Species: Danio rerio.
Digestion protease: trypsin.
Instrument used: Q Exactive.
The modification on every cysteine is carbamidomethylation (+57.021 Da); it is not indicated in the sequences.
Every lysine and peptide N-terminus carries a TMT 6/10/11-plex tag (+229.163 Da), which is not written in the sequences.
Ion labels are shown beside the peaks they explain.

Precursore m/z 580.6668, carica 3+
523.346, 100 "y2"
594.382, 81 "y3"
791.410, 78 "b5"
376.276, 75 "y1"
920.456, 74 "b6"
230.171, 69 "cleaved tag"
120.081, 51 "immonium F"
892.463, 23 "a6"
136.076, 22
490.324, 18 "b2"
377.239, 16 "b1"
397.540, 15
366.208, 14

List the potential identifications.
FLEGDELIAFK
Match confidence: firm, 99%